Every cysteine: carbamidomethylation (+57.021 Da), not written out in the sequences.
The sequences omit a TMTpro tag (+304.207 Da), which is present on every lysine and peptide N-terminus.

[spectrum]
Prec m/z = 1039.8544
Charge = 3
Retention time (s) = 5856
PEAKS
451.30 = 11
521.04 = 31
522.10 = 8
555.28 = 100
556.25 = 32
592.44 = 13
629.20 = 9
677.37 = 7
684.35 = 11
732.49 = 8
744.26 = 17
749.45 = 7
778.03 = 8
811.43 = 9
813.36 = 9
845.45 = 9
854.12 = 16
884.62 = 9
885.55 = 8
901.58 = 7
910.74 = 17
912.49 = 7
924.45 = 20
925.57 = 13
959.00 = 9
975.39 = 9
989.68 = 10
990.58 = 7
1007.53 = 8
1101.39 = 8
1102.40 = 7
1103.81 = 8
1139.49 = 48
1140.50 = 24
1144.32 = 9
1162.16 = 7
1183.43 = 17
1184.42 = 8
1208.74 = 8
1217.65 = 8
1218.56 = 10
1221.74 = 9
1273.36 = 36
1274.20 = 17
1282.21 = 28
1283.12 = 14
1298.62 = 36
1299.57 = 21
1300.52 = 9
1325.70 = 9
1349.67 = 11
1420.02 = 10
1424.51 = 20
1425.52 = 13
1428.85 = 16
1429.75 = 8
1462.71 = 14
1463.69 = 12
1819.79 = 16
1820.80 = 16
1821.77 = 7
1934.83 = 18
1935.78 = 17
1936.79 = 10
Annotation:
* 555.28 = y5
* 556.25 = y5 M+1
* 592.44 = y11^2
* 684.35 = y6
* 811.43 = b4
* 813.36 = y7
* 854.12 = b12^2
* 901.58 = b13-H2O^2
* 910.74 = b13^2
* 924.45 = b5
* 925.57 = b5 M+1
* 959.00 = b14-H2O^2
* 1007.53 = b15-H2O^2
* 1139.49 = b7
* 1140.50 = b7 M+1
* 1183.43 = y11
* 1184.42 = y11 M+1
* 1208.74 = b19-H2O^2
* 1217.65 = b19^2
* 1218.56 = b8-H2O
* 1273.36 = b20-H2O^2
* 1282.21 = b20^2
* 1298.62 = y12
* 1299.57 = y12 M+1
* 1349.67 = b9
* 1428.85 = b23^2
* 1462.71 = b10
* 1463.69 = b10 M+1
* 1819.79 = b13
* 1820.80 = b13 M+1
* 1934.83 = b14
* 1935.78 = b14 M+1
Best hit: LDDYLNTPLLDEIDPDSAEEPPVSR
Reliability: 90%
Molecular formula: C130[13C]7H214N30[15N]2O50 | Calculated monoisotopic mass: 3116.5362 Da | Precursor error: +1.7 ppm | Bond coverage: 12 of 24 | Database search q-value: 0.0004 | Species: Homo sapiens

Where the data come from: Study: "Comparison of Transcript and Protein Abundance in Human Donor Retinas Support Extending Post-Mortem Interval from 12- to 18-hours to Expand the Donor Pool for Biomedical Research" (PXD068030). The sample analysed here came from Homo sapiens. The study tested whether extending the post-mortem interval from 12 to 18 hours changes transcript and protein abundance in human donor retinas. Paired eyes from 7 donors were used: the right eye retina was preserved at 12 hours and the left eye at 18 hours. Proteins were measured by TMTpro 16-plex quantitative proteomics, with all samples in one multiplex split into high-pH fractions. The sample: material: retina (macular punch inferior to fovea); mixed in multiplex: post-mortem interval 12 h and 18 h, 7 donors; fraction: high pH fraction 21% acetonitrile. Protein cleavage by trypsin. Acquired on Orbitrap Eclipse with CID. Fragment m/z values are accurate only to about 0.5.